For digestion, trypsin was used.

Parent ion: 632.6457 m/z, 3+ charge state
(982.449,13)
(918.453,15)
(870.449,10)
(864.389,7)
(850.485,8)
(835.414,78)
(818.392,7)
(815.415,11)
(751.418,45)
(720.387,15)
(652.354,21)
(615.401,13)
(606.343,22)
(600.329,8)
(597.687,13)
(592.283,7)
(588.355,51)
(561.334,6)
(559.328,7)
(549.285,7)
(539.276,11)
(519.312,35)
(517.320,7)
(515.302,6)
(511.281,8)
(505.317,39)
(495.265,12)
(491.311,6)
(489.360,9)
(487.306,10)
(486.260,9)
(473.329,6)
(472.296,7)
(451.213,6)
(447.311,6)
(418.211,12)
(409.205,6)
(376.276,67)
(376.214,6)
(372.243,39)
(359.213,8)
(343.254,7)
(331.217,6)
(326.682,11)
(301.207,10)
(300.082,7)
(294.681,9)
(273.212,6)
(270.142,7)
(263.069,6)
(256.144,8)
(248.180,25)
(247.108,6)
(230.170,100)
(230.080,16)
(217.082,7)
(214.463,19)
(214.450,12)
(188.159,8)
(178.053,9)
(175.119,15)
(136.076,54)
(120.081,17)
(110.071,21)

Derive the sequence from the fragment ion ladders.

Precursor m/z 632.6457 at 3+ works out to 1894.915 Da neutral mass.

Reading the y ions from the C-terminus, with water plus a proton (19.018) as the start:
y1 376.276: +357.258 = K(+229.16)
y2 505.317: +129.041 = E
y3 652.354: +147.037 = M(+15.99)
y4 815.415: +163.061 = Y
Intact peptide (MH+) less the final y ion: 1080.51 = residues left unassigned

The b series goes from the N-terminus, and its starting value is a proton (1.007):
b1 301.207: +300.200 = A with the terminal +229.16
b2 372.243: +71.036 = A
b3 519.312: +147.069 = F
b4 606.343: +87.031 = S
b5 720.387: +114.044 = N
b6 835.414: +115.027 = D
b7 982.449: +147.035 = M(+15.99)

Between the cleavages of b 982.449 and y 815.415, by the precursor mass: 99.07 = V

The peptide matched here is [TMT6plex]-AAFSNDM[Oxidation]VYM[Oxidation]EK[TMT6plex]; its mass is calculated as 1894.921 Da.

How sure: 0.99
Peak labels: [(120.081, "imm F"), (136.076, "imm Y"), (230.170, "intact tag"), (263.069, "int(DM[Oxidation])"), (273.212, "a1"), (294.681, "y3-CH4SO++"), (301.207, "b1"), (326.682, "y3++"), (372.243, "b2"), (376.276, "y1"), (487.306, "y2-H2O"), (505.317, "y2"), (519.312, "b3"), (588.355, "y3-CH4SO"), (606.343, "b4"), (652.354, "y3"), (720.387, "b5"), (751.418, "y4-CH4SO"), (815.415, "y4"), (818.392, "b6-NH3"), (835.414, "b6"), (850.485, "y5-CH4SO"), (918.453, "b7-CH4SO"), (982.449, "b7")]